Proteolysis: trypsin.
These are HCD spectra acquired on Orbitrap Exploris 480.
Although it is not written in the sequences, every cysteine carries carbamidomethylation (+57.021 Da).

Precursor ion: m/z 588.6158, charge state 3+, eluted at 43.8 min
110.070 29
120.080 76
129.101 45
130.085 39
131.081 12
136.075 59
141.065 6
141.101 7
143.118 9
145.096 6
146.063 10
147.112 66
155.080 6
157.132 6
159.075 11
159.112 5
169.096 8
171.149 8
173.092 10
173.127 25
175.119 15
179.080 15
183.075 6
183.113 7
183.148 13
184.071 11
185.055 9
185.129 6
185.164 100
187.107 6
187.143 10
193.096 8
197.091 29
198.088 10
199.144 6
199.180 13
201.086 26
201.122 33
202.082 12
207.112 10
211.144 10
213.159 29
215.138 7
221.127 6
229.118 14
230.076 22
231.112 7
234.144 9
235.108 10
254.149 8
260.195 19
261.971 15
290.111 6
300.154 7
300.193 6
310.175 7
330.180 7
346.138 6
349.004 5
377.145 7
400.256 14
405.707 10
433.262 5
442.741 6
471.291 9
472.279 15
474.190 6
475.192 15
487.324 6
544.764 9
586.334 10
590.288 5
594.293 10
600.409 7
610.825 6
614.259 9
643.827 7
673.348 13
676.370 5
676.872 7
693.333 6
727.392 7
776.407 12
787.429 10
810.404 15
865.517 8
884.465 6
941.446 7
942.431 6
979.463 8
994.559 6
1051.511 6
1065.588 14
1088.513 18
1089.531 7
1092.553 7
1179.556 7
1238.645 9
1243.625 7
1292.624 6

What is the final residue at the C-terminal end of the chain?
That is lysine (K).

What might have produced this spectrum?
NDFTVVFMHSDAPGVK
ID confidence: 0.99

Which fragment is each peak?
Imm-H (110.07), Imm-F (120.08), y1-H2O (129.10), y1-NH3 (130.09), y1 (147.11), a2 (202.08), b2 (230.08), internal PGV (254.15), internal TVV (300.19), b3 (377.15), y4 (400.26), y8 2+ (405.71), y5 (471.29), y10 2+ (544.76), y11 2+ (594.29), y12 2+ (643.83), y7 (673.35), y8 (810.40), y9 (941.45), y10 (1088.51)